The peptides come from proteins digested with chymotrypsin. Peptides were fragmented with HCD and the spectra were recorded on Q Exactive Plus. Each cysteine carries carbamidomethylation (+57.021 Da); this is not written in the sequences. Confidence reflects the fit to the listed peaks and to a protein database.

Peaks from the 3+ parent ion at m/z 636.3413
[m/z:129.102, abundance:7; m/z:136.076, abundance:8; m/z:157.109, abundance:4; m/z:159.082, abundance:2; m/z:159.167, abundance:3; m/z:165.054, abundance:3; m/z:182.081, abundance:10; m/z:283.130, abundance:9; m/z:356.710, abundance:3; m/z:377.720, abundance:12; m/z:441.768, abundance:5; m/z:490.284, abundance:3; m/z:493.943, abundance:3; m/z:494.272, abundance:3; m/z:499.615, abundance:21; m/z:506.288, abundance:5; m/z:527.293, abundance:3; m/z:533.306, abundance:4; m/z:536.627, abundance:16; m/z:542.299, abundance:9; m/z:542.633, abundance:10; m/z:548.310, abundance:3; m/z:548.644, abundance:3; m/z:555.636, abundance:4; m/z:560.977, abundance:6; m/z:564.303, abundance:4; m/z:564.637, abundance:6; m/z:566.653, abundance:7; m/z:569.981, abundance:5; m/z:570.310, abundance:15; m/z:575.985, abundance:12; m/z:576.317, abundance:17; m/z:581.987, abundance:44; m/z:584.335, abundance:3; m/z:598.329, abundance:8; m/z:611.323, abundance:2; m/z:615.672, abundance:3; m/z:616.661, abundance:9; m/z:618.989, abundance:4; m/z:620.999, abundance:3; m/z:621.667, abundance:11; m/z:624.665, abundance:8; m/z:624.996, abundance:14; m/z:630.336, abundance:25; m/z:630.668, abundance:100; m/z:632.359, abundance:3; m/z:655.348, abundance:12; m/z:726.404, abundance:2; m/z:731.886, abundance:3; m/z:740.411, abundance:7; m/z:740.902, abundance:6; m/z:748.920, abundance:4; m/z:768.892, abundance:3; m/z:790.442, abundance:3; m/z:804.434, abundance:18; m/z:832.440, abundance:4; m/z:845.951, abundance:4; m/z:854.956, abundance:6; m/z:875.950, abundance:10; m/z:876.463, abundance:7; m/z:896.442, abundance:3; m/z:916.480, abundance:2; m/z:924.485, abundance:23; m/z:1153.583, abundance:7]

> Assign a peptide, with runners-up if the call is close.
- RSKPERKERISEQTY: secure, 99%

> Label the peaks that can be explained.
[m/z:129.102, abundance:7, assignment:?; m/z:136.076, abundance:8, assignment:imm(Y); m/z:157.109, abundance:4, assignment:?; m/z:159.082, abundance:2, assignment:?; m/z:159.167, abundance:3, assignment:?; m/z:165.054, abundance:3, assignment:?; m/z:182.081, abundance:10, assignment:y1; m/z:283.130, abundance:9, assignment:y2; m/z:356.710, abundance:3, assignment:?; m/z:377.720, abundance:12, assignment:b6^2; m/z:441.768, abundance:5, assignment:b7^2; m/z:490.284, abundance:3, assignment:?; m/z:493.943, abundance:3, assignment:?; m/z:494.272, abundance:3, assignment:?; m/z:499.615, abundance:21, assignment:?; m/z:506.288, abundance:5, assignment:b8^2; m/z:527.293, abundance:3, assignment:?; m/z:533.306, abundance:4, assignment:?; m/z:536.627, abundance:16, assignment:?; m/z:542.299, abundance:9, assignment:?; m/z:542.633, abundance:10, assignment:?; m/z:548.310, abundance:3, assignment:?; m/z:548.644, abundance:3, assignment:?; m/z:555.636, abundance:4, assignment:?; m/z:560.977, abundance:6, assignment:?; m/z:564.303, abundance:4, assignment:?; m/z:564.637, abundance:6, assignment:?; m/z:566.653, abundance:7, assignment:?; m/z:569.981, abundance:5, assignment:?; m/z:570.310, abundance:15, assignment:?; m/z:575.985, abundance:12, assignment:?; m/z:576.317, abundance:17, assignment:?; m/z:581.987, abundance:44, assignment:?; m/z:584.335, abundance:3, assignment:b9^2; m/z:598.329, abundance:8, assignment:b5; m/z:611.323, abundance:2, assignment:?; m/z:615.672, abundance:3, assignment:?; m/z:616.661, abundance:9, assignment:?; m/z:618.989, abundance:4, assignment:?; m/z:620.999, abundance:3, assignment:?; m/z:621.667, abundance:11, assignment:?; m/z:624.665, abundance:8, assignment:?; m/z:624.996, abundance:14, assignment:?; m/z:630.336, abundance:25, assignment:precursor-18^3; m/z:630.668, abundance:100, assignment:precursor-17^3; m/z:632.359, abundance:3, assignment:b10-17^2; m/z:655.348, abundance:12, assignment:y10^2; m/z:726.404, abundance:2, assignment:?; m/z:731.886, abundance:3, assignment:?; m/z:740.411, abundance:7, assignment:b12-17^2; m/z:740.902, abundance:6, assignment:?; m/z:748.920, abundance:4, assignment:b12^2; m/z:768.892, abundance:3, assignment:?; m/z:790.442, abundance:3, assignment:?; m/z:804.434, abundance:18, assignment:b13-17^2; m/z:832.440, abundance:4, assignment:y13^2; m/z:845.951, abundance:4, assignment:?; m/z:854.956, abundance:6, assignment:b14-17^2; m/z:875.950, abundance:10, assignment:y14^2; m/z:876.463, abundance:7, assignment:?; m/z:896.442, abundance:3, assignment:y7; m/z:916.480, abundance:2, assignment:?; m/z:924.485, abundance:23, assignment:?; m/z:1153.583, abundance:7, assignment:y9]

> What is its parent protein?
Syntaxin-binding protein 1 (STXBP1, P61764), residues 459 to 473.

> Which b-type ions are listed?
b5, b6, b7, b8, b9 and b12.

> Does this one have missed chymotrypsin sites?
Missed cleavages: none.

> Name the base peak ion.
The m/z 630.668 peak is precursor-17^3, meaning the whole peptide after loss of ammonia.